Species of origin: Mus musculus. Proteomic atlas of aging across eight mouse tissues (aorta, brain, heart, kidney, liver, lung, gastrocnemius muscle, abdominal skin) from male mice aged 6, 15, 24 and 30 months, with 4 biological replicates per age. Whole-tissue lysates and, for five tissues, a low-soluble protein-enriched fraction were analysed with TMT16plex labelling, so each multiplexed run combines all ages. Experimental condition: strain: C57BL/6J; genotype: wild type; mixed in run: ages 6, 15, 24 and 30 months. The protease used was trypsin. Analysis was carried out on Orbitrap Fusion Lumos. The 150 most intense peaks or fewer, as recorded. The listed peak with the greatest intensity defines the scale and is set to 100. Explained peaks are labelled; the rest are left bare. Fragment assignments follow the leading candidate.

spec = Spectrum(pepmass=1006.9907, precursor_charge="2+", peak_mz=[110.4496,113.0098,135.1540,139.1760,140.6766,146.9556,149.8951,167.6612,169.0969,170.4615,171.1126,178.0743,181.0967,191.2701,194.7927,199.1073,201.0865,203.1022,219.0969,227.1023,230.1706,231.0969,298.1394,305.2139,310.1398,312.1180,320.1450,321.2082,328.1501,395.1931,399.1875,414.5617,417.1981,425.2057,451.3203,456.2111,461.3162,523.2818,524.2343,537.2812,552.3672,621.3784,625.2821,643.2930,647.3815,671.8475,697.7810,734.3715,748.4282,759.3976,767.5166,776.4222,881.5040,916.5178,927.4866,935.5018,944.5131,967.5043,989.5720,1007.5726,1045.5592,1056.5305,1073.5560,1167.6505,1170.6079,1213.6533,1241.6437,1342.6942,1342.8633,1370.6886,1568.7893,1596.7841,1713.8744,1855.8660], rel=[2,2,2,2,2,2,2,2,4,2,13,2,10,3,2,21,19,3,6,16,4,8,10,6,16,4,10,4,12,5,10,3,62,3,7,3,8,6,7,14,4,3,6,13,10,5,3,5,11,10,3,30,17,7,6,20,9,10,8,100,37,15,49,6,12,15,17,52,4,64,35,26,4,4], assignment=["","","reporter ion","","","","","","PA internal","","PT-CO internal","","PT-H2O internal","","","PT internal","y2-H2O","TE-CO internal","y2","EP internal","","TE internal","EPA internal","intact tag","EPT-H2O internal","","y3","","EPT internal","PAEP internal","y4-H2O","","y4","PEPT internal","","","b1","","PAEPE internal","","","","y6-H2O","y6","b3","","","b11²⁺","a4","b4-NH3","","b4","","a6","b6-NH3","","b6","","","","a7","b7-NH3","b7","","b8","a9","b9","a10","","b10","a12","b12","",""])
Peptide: (tmtpro)-RGEEPAEPAEPEPTEA (confidence 99%)
Calculated monoisotopic mass: 2011.9659 Da
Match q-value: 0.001
Protein: Protein 4.1 (Epb41, P48193)
Protein positions: 592-607
Protein's organism: Mus musculus
Termini: one end was not made by the enzyme